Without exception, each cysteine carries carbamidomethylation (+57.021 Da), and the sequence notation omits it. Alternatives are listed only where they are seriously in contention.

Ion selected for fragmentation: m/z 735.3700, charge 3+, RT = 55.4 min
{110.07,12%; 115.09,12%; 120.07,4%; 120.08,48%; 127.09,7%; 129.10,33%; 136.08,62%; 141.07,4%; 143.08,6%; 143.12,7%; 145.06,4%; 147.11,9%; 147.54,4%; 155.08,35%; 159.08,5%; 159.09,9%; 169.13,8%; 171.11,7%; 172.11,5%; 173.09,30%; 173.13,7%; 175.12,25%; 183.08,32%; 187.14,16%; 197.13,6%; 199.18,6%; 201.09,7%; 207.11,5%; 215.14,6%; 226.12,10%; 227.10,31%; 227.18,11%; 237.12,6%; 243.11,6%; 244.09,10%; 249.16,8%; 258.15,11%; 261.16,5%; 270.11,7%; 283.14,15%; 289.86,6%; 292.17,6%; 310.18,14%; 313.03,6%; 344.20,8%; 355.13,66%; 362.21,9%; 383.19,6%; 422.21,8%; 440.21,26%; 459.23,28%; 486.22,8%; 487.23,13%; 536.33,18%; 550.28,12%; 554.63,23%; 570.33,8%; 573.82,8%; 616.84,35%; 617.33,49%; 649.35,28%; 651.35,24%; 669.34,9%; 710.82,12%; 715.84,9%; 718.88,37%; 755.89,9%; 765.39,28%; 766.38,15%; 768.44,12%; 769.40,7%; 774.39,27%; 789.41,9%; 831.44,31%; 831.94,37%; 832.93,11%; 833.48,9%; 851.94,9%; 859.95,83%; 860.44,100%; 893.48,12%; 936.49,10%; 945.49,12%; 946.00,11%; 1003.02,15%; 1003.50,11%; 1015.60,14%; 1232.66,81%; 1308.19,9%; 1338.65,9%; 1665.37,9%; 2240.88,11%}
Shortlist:
* EAN(+0.98)GLGPQGFPELKNDTFLR (confidence 98%)
Precursor mass error: -1.3 ppm; From protein: Uroporphyrinogen decarboxylase (UROD, P06132); Position in protein: 2-21
Matched peaks:
  120.08 imm. F
  173.09 a2
  175.12 y1
  183.08 b2-H2O
  201.09 b2
  244.09 internal AN(+0.98)G
  283.14 internal GPQ
  344.20 internal TFL-H2O
  355.13 b4-H2O
  362.21 internal TFL
  486.22 b5
  616.84 y10 2+
  617.33 y10 2+ iso1
  651.35 y5
  718.88 y12 2+
  765.39 y6
  774.39 y13-NH3 2+
  831.44 y14 2+
  831.94 y14 2+ iso1
  859.95 y15 2+
  893.48 y7
  936.49 y17-NH3 2+
  1232.66 y10

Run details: The sample material stems from Homo sapiens. Protease: trypsin. Ions fragmented via HCD.